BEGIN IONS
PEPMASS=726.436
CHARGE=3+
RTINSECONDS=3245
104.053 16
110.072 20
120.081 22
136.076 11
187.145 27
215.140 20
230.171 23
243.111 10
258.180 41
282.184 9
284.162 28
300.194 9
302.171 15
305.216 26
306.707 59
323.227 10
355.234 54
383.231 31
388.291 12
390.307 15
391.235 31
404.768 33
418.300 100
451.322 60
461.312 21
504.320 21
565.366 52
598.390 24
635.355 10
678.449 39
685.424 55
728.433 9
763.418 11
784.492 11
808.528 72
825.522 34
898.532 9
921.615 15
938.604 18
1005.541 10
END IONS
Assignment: [TMTpro]-IPPPVIMVQNVSFK[TMTpro] (0.90)
Modifications: a TMTpro tag on the N-terminus and a TMTpro tag on K14 | Monoisotopic mass: 2176.2939 Da | Cleavages seen: 8 of 13 | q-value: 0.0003 | Taxon: Mus musculus | Neutral mass: 2176.286 Da | Order not shown by the fragments: P2-V5, M7-Q9
Peak labels: 451.32 is y1; 598.39 is y2; 685.42 is y3; 784.49 is y4; 898.53 is y5; 418.30 is b1; 808.53 is b5; 921.62 is b6; 390.31 is a1; 391.24 is int PPPV; 504.32 is int PPPVI; 104.05 is Imm-M; 120.08 is Imm-F; 305.22 is whole tag

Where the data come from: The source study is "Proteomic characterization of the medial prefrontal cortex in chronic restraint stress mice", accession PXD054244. The analysed material came from Mus musculus. Sample conditions: material: medial prefrontal cortex. Enzymatic digestion was performed using trypsin. The data come from Orbitrap Fusion Lumos.